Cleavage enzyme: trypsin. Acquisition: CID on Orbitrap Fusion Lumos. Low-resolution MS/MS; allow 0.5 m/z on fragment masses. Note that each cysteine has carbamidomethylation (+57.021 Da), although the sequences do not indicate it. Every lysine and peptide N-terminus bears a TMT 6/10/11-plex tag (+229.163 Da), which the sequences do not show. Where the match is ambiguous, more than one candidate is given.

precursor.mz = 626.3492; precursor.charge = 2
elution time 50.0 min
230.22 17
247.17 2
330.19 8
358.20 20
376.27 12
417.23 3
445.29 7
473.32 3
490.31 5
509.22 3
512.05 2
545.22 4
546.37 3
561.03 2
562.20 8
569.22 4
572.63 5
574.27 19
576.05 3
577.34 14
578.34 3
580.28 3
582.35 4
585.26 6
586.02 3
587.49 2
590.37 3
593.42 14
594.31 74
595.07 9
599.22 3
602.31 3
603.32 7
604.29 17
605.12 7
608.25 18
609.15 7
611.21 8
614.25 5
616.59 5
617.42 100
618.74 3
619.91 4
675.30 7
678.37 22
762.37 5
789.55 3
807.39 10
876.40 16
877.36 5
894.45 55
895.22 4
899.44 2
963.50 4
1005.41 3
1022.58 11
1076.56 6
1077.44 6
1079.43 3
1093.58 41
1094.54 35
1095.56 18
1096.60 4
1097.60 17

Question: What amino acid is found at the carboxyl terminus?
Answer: Lysine, K.

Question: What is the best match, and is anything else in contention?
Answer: QSETSNK [0.99]

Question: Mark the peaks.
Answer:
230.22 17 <?>
247.17 2 <?>
330.19 8 <a(1)>
358.20 20 <b(1)>
376.27 12 <y(1)>
417.23 3 <a(2)>
445.29 7 <b(2)>
473.32 3 <y(2)-NH3>
490.31 5 <y(2)>
509.22 3 <?>
512.05 2 <?>
545.22 4 <?>
546.37 3 <?>
561.03 2 <?>
562.20 8 <?>
569.22 4 <?>
572.63 5 <?>
574.27 19 <b(3)>
576.05 3 <?>
577.34 14 <y(3)>
578.34 3 <y(3) isotope>
580.28 3 <?>
582.35 4 <?>
585.26 6 <?>
586.02 3 <?>
587.49 2 <?>
590.37 3 <?>
593.42 14 <?>
594.31 74 <?>
595.07 9 <?>
599.22 3 <?>
602.31 3 <?>
603.32 7 <?>
604.29 17 <?>
605.12 7 <?>
608.25 18 <?>
609.15 7 <?>
611.21 8 <?>
614.25 5 <?>
616.59 5 <?>
617.42 100 <p-H2O²⁺>
618.74 3 <?>
619.91 4 <?>
675.30 7 <b(4)>
678.37 22 <y(4)>
762.37 5 <b(5)>
789.55 3 <?>
807.39 10 <y(5)>
876.40 16 <b(6)>
877.36 5 <?>
894.45 55 <y(6)>
895.22 4 <?>
899.44 2 <?>
963.50 4 <?>
1005.41 3 <?>
1022.58 11 <?>
1076.56 6 <?>
1077.44 6 <?>
1079.43 3 <?>
1093.58 41 <?>
1094.54 35 <?>
1095.56 18 <?>
1096.60 4 <?>
1097.60 17 <?>

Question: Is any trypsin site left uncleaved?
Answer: Zero missed sites.

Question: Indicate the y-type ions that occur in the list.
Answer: y1, y2, y3, y4, y5 and y6.